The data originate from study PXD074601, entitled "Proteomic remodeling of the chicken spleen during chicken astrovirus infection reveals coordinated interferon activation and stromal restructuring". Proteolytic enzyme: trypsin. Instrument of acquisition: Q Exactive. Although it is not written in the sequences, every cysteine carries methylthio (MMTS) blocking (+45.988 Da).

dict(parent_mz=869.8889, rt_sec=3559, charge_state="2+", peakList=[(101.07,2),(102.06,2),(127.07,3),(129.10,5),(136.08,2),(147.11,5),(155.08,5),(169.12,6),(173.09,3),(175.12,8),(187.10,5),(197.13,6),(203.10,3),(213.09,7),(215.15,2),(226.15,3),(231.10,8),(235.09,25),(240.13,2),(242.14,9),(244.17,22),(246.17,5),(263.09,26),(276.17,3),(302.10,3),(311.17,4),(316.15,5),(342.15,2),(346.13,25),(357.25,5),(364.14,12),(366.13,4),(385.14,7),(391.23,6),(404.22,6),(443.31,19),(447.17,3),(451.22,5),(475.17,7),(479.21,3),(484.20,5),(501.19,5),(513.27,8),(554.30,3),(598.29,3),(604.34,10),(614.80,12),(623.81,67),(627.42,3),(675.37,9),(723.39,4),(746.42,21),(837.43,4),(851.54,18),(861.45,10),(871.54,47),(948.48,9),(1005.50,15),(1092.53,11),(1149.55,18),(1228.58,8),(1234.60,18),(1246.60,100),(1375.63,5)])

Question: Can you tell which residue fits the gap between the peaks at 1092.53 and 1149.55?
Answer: Gap: 57.02 | Match: glycine (G) | Residue mass: 57.02

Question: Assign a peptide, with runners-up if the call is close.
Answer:
1. CLTEPGSGSDAASIQTR - near certain, 99%

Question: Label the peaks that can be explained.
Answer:
- 101.07: imm(Q)
- 102.06: imm(E)
- 155.08: internal PG
- 175.12: y(1)
- 203.10: internal TE-CO
- 231.10: internal TE
- 235.09: a(2)
- 263.09: b(2)
- 276.17: y(2)
- 346.13: b(3)-H2O
- 364.14: b(3)
- 404.22: y(3)
- 475.17: b(4)-H2O
- 501.19: internal PGSGSD
- 604.34: y(5)
- 614.80: y(13)-H2O²⁺
- 623.81: y(13)²⁺
- 746.42: y(7)
- 861.45: y(8)
- 948.48: y(9)
- 1005.50: y(10)
- 1092.53: y(11)
- 1149.55: y(12)
- 1228.58: y(13)-H2O
- 1246.60: y(13)
- 1375.63: y(14)

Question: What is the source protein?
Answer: Complex I assembly factor ACAD9, mitochondrial (RCJMB04_20f2, Q5ZJ68), residues 171 to 187 (shared; other genes: 1).

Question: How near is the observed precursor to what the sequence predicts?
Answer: The theoretical m/z is 869.8904, which gives an error of -1.7 ppm.

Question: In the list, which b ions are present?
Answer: b2 and b3.